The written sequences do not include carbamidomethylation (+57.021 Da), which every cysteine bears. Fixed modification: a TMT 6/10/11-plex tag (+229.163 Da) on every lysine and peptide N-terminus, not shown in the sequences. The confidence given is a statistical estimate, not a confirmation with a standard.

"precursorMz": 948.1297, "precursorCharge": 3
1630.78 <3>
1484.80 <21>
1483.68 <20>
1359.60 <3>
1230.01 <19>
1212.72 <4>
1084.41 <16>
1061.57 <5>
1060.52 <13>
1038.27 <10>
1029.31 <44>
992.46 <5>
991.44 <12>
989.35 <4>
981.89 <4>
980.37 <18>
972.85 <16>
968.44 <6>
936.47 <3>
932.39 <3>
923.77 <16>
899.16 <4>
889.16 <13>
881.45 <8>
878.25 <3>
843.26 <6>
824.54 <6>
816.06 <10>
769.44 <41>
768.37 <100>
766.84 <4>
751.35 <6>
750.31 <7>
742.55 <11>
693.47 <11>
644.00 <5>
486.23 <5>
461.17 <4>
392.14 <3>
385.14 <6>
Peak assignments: 385.14 (y3 +PLR) | 486.23 (y4 +T) | 768.37 (y7 +PAN) | 881.45 (y8 +L) | 968.44 (y9 +S) | 1212.72 (y11 +DE) | 1359.60 (y12 +F) | 878.25 (b6) | 991.44 (b7 +L) | 1483.68 (b11) | 742.55 (b11++) | 1630.78 (b12 +F) | 816.06 (b12++) | 981.89 (b15++ +DES) | 1038.27 (b16++ +L) | 1230.01 (b20++) | 750.31 (y7-H2O) | 1084.41 (y20-H3PO4++) | 1060.52 (b8-H3PO4) | 693.47 (b11-H3PO4++) | 766.84 (b12-H3PO4++) | 824.54 (b13-H3PO4++) | 889.16 (b14-H3PO4++) | 932.39 (b15-H3PO4++) | 1029.31 (b16-H2O++) | 972.85 (b15-H2O++ or b15-NH3++) | 769.44 (y7 iso1) | 992.46 (b7 iso1) | 1061.57 (b8-H3PO4 iso1) | 1484.80 (b11 iso1)
Putative peptide: VTFGEDLS(ph)PEVFDESLPANTPLR
Estimated confidence: very strong, 99%
Other possibilities: none
Formula: C121[13C]4H194N28[15N]O44P
Monoisotopic mass: 2841.3677 Da
Mass error: -0.1 ppm
Backbone bonds with an ion: 9 of 22
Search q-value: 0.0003
From protein: Cell division cycle-associated protein 2 (CDCA2, Q69YH5)
Protein positions: 393-415
Taxon: Homo sapiens
Order not fixed by the main ion series: V1-D6, S8-V11, D13-E14, P17-N19, P21-R23

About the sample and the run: Species: Homo sapiens. Experimental condition: strain: HEK293T; material: cells; extract: phosphopeptide enrichment (Fe-NTA); fraction: 5. Proteins were cut into peptides with trypsin. MS/MS on Orbitrap Fusion Lumos, fragmentation by CID. Fragments were measured at unit resolution, so match them within 0.5 m/z.